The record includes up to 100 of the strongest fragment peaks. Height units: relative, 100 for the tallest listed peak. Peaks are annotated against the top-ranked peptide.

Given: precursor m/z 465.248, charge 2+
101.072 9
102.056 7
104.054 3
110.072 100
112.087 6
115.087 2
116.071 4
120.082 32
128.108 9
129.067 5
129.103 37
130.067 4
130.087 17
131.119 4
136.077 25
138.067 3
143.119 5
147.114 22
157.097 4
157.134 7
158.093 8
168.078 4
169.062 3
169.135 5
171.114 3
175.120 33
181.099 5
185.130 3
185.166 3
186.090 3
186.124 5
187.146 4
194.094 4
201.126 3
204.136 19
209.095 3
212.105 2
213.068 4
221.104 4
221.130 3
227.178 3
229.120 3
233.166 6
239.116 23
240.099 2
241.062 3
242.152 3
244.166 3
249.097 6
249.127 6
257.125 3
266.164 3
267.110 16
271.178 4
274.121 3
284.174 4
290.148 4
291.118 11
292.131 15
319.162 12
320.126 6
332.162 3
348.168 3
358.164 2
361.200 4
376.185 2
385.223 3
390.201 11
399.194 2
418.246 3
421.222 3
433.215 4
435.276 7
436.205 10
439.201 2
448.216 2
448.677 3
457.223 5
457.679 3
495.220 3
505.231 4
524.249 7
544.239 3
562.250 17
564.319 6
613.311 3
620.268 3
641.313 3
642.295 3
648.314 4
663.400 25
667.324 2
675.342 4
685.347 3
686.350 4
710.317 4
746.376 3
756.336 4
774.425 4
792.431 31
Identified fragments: y1 +R (175.120); y3 +FI (435.276); y4 +E (564.319); y5 +V (663.400); y6 +E (792.431); b2 +HE (267.110); b4 +VE (495.220); b5 +F (642.295); y1-NH3 (158.093); y2-NH3 (271.178); y3-NH3 (418.246); y6-H2O (774.425); b2-H2O (249.097); b3-H2O (348.168); a2 (239.116); internal EVE (358.164); internal EVEF (505.231); imm E (102.056); imm H (110.072); imm R-NH3 (112.087); imm F (120.082)
Shortlist:
#1 HEVEFIR: 0.99
Mods: none
Calculated monoisotopic mass: 928.4767 Da
Matched intensity: 42%
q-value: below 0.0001
Observed mass: 928.481 Da
Stretches of unproven order: none

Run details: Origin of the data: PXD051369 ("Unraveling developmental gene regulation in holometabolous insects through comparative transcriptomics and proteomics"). The sample was taken from Bombyx mori. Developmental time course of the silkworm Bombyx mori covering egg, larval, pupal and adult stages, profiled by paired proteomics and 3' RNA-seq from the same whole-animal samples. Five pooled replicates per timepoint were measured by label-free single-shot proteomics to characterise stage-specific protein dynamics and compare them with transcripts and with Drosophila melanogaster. Sample details: material: whole animal; time: egg, freshly laid (white); stage: egg. Protein cleavage by trypsin. Instrument: Orbitrap Exploris 480, HCD.